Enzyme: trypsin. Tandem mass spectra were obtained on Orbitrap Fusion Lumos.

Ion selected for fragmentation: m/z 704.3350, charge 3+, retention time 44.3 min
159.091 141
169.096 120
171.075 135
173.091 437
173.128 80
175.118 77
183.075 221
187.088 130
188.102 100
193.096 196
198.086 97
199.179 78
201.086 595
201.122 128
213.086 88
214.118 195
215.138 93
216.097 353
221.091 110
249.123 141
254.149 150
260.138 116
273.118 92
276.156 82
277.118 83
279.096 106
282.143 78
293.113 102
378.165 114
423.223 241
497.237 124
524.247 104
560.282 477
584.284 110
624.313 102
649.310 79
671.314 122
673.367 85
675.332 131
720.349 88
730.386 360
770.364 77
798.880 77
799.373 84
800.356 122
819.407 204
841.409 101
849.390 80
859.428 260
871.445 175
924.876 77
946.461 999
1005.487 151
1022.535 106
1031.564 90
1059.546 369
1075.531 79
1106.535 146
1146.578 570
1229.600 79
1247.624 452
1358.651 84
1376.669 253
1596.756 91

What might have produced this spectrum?
EAVNTGYETSLSEGLHFEK
Conf.: near certain, 99%
Other contenders: none close

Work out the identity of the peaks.
173.091 -> a2, 173.128 -> SL-28 internal, 183.075 -> b2-18, 188.102 -> NT-28 internal, 193.096 -> GY-28 internal, 198.086 -> NT-18 internal, 201.086 -> b2, 201.122 -> SL internal, 214.118 -> VN internal, 216.097 -> NT internal, 221.091 -> GY internal, 249.123 -> FE-28 internal, 273.118 -> NTG internal, 276.156 -> y2, 277.118 -> FE internal, 282.143 -> b3-18, 293.113 -> YE internal, 423.223 -> y3, 497.237 -> b5-18, 560.282 -> y4, 624.313 -> y11^2+, 673.367 -> y5, 730.386 -> y6, 770.364 -> y13^2+, 798.880 -> y14^2+, 841.409 -> y7-18, 859.428 -> y7, 946.461 -> y8, 1059.546 -> y9, 1146.578 -> y10, 1229.600 -> y11-18, 1247.624 -> y11, 1358.651 -> y12-18, 1376.669 -> y12, 1596.756 -> y14

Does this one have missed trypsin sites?
It has none.

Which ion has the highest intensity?
What appears at m/z 946.461 is y8, namely the last 8 residues (SEGLHFEK), charge 1+.

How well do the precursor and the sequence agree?
theoretical_mz=704.3358; error=-1.1 ppm.